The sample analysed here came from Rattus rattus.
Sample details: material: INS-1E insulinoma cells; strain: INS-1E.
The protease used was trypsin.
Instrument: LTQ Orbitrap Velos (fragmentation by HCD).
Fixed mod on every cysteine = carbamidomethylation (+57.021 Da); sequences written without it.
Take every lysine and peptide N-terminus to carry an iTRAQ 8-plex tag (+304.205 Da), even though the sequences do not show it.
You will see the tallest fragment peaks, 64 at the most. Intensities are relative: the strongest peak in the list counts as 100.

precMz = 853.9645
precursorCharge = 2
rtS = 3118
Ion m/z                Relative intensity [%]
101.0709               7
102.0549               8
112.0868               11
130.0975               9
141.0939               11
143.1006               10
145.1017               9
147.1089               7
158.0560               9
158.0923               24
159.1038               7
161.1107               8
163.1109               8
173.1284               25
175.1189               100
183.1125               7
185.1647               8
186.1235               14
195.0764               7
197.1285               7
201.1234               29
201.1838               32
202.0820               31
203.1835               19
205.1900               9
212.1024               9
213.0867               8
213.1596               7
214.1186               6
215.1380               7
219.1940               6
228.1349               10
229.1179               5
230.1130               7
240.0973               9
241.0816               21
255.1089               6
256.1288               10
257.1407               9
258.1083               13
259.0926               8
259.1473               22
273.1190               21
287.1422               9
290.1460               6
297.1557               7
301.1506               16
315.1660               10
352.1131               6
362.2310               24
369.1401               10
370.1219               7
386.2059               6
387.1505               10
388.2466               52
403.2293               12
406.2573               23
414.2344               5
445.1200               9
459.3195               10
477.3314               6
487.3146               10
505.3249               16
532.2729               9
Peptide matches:
1. TVLSNVQEELDR (confidence 99%)
Chemical formula: C65[13C]7H123N20[15N]O26 | Error: -0.5 ppm | Observed mass: 1705.914 Da | Residues the ladder does not order: L3-E8
Peak assignments:
Q immonium	101.07
E immonium	102.05
R-NH3 immonium	112.09
y1-NH3	158.09
y1	175.12
y2-NH3	273.12
y2	290.15
internal LSN-H2O	297.16
internal SNV	301.15
internal LSN	315.17
internal QEE-H2O	369.14
y3-NH3	386.21
internal QEE	387.15
y3	403.23
b1	406.26
internal VLSN	414.23
a2	477.33
b2-H2O	487.31
b2	505.32
y4	532.27